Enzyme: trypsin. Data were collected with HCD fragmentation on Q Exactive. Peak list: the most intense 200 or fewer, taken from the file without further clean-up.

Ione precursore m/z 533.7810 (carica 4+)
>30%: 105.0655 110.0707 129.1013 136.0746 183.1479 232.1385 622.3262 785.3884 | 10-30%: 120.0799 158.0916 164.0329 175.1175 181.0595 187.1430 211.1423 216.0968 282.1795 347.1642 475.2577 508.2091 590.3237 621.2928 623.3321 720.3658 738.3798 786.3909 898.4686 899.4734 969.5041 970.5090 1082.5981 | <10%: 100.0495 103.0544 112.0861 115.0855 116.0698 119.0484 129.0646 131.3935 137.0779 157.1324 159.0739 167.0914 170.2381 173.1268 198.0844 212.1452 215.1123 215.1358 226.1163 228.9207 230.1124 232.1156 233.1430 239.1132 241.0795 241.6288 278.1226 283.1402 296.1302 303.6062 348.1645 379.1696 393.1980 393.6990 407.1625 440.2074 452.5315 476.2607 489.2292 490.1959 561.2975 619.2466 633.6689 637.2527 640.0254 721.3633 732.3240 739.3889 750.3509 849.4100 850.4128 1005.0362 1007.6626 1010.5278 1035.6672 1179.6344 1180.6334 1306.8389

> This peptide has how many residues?
It has 19 residues.

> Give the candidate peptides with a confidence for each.
SQETGHTIVPLALYFKDGR
Confidence: near certain, 99%
Not ruled out: none

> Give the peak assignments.
y2 232.1385, imm Y 136.0746, imm H 110.0707, y6 785.3884, internal PL-CO 183.1479, y5 622.3262, internal PLA 282.1795, y8 969.5041, y6 iso1 786.3909, internal PL 211.1423, y3 347.1642, b2 216.0968, y4 475.2577, internal TI-CO 187.1430, imm F 120.0799, y1 175.1175, y8 iso1 970.5090, y7 898.4686, y5 iso1 623.3321, y1-NH3 158.0916, y10^2+ 590.3237, y7 iso1 899.4734, y9 1082.5981, y2 iso1 233.1430, y6^2+ 393.1980, y10 1179.6344, internal TGH 296.1302, y10 iso1 1180.6334, internal HT 239.1132, y4 iso1 476.2607, b2-H2O 198.0844, y6^2+ iso1 393.6990, imm Y iso1 137.0779, internal TI 215.1358, internal TGH-H2O 278.1226, imm R-NH3 112.0861, y2-NH3 215.1123, internal TG 159.0739, y3 iso1 348.1645, internal PL iso1 212.1452

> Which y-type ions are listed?
y1, y2, y3, y4, y5, y6, y7, y8, y9 and y10.

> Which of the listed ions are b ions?
b2.

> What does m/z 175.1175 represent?
For m/z 175.1175, the assignment is y1: the last residue (R), charge 1+.

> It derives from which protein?
SsrA-binding protein (smpB, Q9L1S9), residues 99 to 117.